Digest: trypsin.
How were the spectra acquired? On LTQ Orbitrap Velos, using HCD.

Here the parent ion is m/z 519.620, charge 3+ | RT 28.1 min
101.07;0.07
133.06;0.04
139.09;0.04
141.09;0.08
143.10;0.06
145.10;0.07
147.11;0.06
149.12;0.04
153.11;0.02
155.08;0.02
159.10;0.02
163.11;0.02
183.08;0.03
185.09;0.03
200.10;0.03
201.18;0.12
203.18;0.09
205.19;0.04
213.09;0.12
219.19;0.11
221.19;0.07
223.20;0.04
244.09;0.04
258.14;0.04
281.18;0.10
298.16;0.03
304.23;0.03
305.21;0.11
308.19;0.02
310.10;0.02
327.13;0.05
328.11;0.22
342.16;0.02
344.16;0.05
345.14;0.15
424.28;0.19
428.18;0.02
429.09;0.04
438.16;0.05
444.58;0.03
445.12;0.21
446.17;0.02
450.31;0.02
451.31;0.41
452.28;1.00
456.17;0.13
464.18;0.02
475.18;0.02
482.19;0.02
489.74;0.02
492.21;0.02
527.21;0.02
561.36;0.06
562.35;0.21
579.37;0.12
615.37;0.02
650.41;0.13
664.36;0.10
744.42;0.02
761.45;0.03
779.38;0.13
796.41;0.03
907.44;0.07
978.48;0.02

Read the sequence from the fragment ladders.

The precursor at m/z 519.620, charge 3+, has a neutral mass of 1555.838 Da.

From the C-terminus, the y series, with water plus one proton (19.018) as its origin:
y1 451.31: +432.29 = K(+304.21)
y2 579.37: +128.06 = Q
y3 650.41: +71.04 = A
Beyond the last y ion, up to the whole peptide (MH+): 906.44 = residues not identified by this step

b series, read from the N-terminus, starting from a proton (1.007):
b1 452.28: +451.27 = F with the terminal +304.21
b3 664.36: +212.08 = possibly D + P
b4 779.38: +115.02 = D
b5 907.44: +128.06 = Q
b6 978.48: +71.04 = A
Last b ion to whole peptide (MH+, less water): 560.35 = possibly K(+304.21) + Q

These steps get as far as [iTRAQ8plex]-F[212.08]DQAQK[iTRAQ8plex], leaving the gaps open.

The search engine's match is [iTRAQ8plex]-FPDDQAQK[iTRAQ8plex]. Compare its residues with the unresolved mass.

212.08: PD, 212.080 by calculation
Calculated mass 1555.846 Da; observed 1555.838 Da.

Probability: 99%
Assigned peaks: 101.07 [immonium Q]; 185.09 [internal PD-CO]; 200.10 [internal QA]; 213.09 [internal PD]; 244.09 [internal DQ]; 305.21 [intact tag]; 328.11 [internal PDD]; 424.28 [a_1]; 451.31 [y_1]; 452.28 [b_1]; 456.17 [internal PDDQ]; 527.21 [internal PDDQA]; 561.36 [y_2-H2O]; 562.35 [y_2-NH3]; 579.37 [y_2]; 650.41 [y_3]; 664.36 [b_3]; 761.45 [y_4-NH3]; 779.38 [b_4]; 907.44 [b_5]; 978.48 [b_6]